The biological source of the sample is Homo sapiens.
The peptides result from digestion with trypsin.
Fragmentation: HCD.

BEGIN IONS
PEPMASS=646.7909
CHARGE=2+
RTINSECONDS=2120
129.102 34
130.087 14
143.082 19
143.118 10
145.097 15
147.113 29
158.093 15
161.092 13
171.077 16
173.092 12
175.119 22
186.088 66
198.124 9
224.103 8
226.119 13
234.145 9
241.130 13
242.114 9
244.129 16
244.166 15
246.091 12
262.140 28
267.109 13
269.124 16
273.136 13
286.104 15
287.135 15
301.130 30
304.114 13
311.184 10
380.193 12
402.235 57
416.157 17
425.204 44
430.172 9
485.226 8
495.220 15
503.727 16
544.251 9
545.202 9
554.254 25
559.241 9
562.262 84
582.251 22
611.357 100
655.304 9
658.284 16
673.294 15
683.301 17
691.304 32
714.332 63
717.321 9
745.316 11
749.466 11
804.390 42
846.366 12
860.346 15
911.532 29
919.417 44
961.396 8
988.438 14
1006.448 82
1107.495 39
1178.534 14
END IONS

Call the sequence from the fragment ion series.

The neutral mass is 1291.567 Da for the 2+ precursor at m/z 646.7909.

From the C-terminus, the y series, with water plus one proton (19.018) as its origin:
y1 147.113: +128.095 = K
y2 262.140: +115.027 = D
y3 425.204: +163.064 = Y
y4 562.262: +137.058 = H
y5 691.304: +129.042 = E
y6 804.390: +113.086 = L/I
y7 919.417: +115.027 = D
y8 1006.448: +87.031 = S
y9 1107.495: +101.047 = T
y10 1178.534: +71.039 = A
Last y -> MH+ (whole peptide): 114.04 = a mass that would fit N, or G + G

b ions read from the N-terminal end; the starting point is a proton (1.007):
b2 186.088: +185.081 = a gap consistent with A + N, or G + Q
b3 287.135: +101.047 = T

Sequence with mass gaps: [gap 114.04]ATSDLEHYDK. Leu and Ile weigh the same, so both are written L.

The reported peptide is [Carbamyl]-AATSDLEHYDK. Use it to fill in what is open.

114.04 = [Carbamyl]-A (calculated 114.043)
Total: 1291.568 Da calculated, 1291.567 Da from the precursor.

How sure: high
Interpreted peaks:
m/z 147.113: y1+
m/z 262.140: y2+
m/z 425.204: y3+
m/z 562.262: y4+
m/z 691.304: y5+
m/z 804.390: y6+
m/z 919.417: y7+
m/z 1006.448: y8+
m/z 503.727: y8++
m/z 1107.495: y9+
m/z 554.254: y9++
m/z 1178.534: y10+
m/z 186.088: b2+
m/z 287.135: b3+
m/z 129.102: y1-H2O+
m/z 130.087: y1-NH3+
m/z 244.129: y2-H2O+
m/z 544.251: y4-H2O+
m/z 673.294: y5-H2O+
m/z 988.438: y8-H2O+
m/z 269.124: b3-H2O+
m/z 158.093: a2+
m/z 145.097: int AT-CO
m/z 173.092: int AT
m/z 267.109: int EH
m/z 273.136: int HY-CO
m/z 286.104: int TSD-H2O
m/z 301.130: int HY
m/z 304.114: int TSD
m/z 380.193: int LEH
m/z 416.157: int HYD
m/z 430.172: int EHY
m/z 495.220: int DLEH
m/z 545.202: int EHYD